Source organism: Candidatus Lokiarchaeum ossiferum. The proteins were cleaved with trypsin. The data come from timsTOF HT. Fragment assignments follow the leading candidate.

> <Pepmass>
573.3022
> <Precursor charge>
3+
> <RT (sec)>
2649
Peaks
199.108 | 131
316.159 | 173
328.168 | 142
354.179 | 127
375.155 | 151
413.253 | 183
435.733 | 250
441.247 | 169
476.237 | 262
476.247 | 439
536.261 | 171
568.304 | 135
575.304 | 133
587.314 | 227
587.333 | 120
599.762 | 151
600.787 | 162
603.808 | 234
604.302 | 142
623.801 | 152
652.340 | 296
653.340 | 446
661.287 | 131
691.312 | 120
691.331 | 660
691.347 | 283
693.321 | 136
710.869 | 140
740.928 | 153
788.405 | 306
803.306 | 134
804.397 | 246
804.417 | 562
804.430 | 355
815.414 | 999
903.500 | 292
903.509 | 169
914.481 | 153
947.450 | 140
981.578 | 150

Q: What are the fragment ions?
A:
y4: 476.247
y5: 604.302
y6: 691.331
y7: 804.417
y8: 903.500
b4: 441.247
b6: 652.340
b7: 815.414
b8: 914.481
a4: 413.253
internal PVM: 328.168
internal PNYVI: 587.314

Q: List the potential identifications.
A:
1. IPVMPNYVISQSNQK (confidence 0.99)

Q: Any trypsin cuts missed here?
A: No site was missed.

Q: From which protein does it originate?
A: L-lysine 2,3-aminomutase (NEF87_002590, A0ABY6HS13), residues 339 to 353.

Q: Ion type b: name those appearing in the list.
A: b4, b6, b7 and b8.